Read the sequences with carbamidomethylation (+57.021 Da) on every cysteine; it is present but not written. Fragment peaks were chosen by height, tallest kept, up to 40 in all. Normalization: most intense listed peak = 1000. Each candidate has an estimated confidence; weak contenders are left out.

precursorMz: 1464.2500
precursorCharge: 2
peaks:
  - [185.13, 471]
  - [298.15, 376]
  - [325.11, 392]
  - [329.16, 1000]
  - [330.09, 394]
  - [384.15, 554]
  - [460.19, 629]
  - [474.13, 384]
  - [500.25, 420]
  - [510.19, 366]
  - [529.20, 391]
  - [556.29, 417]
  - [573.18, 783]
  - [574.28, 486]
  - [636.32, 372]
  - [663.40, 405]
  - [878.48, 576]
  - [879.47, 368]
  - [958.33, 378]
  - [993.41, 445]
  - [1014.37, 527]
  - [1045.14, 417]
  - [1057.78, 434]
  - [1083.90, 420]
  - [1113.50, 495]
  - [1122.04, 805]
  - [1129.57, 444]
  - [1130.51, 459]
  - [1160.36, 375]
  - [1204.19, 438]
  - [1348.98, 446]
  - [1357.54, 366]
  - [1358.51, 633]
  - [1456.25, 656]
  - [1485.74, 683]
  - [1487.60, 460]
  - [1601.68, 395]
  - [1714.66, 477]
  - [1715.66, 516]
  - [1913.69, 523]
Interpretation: VDNMIIQSISLLDQLDK[Label:13C(6)15N(2)]DINTFSMR[Label:13C(6)15N(4)]
Confidence: 99%
Modified residues: a heavy SILAC label on K17 and a heavy SILAC label on R25; Elemental formula: C113[13C]12H209N27[15N]6O42S2; Mass error: -1.5 ppm; Matched intensity: 43%; Bonds covered: 10 of 24; Source protein: Nucleolar protein 56 (NOP56, O00567)
Fragment assignments: 185.13 -> y1, 298.15 -> y2-H2O, 329.16 -> b3, 460.19 -> b4, 556.29 -> b5-NH3, 573.18 -> b5, 878.48 -> y7, 879.47 -> y7 iso1, 993.41 -> y8, 1014.37 -> b9 or y17^2+, 1057.78 -> y18^2+, 1122.04 -> y19^2+, 1129.57 -> y9, 1357.54 -> y11 or y23^2+, 1485.74 -> y12

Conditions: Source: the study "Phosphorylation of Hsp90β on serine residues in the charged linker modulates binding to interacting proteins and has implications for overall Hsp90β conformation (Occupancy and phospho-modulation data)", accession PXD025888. Organism: Homo sapiens. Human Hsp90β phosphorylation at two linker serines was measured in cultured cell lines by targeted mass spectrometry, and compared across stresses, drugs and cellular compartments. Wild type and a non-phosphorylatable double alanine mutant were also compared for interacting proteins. The data come from Orbitrap Fusion. Fragment tolerance: 0.5 m/z.